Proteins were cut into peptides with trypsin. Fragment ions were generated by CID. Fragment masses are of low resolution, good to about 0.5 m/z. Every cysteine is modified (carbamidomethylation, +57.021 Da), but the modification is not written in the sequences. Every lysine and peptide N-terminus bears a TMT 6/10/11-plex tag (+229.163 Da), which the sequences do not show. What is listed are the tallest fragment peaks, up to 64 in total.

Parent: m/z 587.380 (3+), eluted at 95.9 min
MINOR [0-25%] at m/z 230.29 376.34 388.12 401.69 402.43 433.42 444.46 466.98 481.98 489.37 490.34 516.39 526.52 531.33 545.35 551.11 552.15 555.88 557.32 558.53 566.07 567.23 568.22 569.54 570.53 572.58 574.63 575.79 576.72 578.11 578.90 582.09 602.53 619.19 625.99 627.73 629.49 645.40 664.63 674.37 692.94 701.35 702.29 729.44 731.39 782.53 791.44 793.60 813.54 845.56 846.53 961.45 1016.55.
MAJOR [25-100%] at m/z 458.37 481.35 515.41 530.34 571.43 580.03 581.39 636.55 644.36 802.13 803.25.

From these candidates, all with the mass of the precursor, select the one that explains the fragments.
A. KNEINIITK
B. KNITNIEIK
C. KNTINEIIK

C, KNTINEIIK.

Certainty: near certain
Identified fragments:
parent-H2O+++ 581.39
b7++ 636.55
y7++ 530.34
b5++ 515.41
b4++ 458.37
b6++ 580.03
y2 489.37
y1 376.34
y5 845.56
b8++ 692.94
b3++ 401.69
y3 602.53
y4 731.39
b2 701.35
y2 isotope 490.34
y5 isotope 846.53